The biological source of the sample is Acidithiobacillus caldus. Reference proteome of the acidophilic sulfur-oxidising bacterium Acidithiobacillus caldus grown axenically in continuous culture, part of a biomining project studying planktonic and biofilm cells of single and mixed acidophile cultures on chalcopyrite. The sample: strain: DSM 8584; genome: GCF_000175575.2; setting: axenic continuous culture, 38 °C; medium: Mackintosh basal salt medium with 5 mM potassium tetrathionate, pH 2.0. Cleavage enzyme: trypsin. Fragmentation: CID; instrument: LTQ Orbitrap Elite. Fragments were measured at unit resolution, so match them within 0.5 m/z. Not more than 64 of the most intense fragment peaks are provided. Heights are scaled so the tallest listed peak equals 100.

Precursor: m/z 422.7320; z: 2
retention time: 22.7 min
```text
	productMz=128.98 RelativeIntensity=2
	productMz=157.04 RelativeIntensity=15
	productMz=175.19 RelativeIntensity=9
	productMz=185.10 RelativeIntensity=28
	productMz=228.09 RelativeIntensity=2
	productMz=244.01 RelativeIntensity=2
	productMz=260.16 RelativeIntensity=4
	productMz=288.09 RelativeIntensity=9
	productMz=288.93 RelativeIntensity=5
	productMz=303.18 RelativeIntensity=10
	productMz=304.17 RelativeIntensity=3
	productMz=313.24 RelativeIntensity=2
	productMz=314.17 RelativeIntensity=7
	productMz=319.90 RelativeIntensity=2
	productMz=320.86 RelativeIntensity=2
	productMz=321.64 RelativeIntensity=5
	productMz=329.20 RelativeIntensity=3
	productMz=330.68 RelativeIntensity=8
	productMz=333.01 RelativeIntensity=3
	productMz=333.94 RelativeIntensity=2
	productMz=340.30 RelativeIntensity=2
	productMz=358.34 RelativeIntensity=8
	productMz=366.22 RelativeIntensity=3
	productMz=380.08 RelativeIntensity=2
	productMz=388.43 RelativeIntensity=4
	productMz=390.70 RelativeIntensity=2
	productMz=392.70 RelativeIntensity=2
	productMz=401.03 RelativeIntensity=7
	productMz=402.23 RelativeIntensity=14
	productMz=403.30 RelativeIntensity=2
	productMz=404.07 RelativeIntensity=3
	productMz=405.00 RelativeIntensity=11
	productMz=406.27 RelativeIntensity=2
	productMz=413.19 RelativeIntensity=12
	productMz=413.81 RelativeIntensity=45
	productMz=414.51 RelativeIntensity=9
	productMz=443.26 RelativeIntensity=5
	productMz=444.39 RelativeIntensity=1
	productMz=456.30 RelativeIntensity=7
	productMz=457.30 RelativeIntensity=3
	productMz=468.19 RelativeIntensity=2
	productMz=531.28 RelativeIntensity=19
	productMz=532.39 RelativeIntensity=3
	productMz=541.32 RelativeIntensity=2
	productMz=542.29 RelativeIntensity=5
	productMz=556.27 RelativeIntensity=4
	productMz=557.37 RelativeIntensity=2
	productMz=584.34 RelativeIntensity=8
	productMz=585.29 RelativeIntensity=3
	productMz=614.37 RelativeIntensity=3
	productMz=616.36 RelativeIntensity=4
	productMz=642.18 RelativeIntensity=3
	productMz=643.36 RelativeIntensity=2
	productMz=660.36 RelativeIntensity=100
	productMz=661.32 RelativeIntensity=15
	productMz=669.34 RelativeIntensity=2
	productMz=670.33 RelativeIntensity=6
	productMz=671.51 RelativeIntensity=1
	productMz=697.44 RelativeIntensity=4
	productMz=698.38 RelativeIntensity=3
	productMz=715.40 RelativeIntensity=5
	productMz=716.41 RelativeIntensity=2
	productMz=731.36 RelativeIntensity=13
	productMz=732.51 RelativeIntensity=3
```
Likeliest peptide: LAEEVQR (very high)
Modifications: none
Elemental formula: C35H61N11O13
Monoisotopic mass: 843.4450 Da
Error: +5.2 ppm
Backbone bonds with an ion: 6 of 6
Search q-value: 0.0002
Protein: Pilus assembly protein PilM (BAE27_14540, A0A1E7YUP9)
Taxon: Acidithiobacillus caldus
Observed mass: 843.449 Da
Residues whose order the peaks leave open: none
Ions assigned: y5 at 660.36, precursor-18^2 at 413.81, b2 at 185.10, y4 at 531.28, a2 or y1-18 at 157.04, y5 M+1 at 661.32, y3 at 402.23, y6 at 731.36, y2 at 303.18, precursor-17^2 at 414.51, y1 at 175.19, y5^2 at 330.68, b3 at 314.17, b6 at 670.33, b4 at 443.26, b5 at 542.29, y6^2 at 366.22, y4 M+1 at 532.39, y6 M+1 at 732.51, y3 M+1 at 403.30, b4 M+1 at 444.39, b6 M+1 at 671.51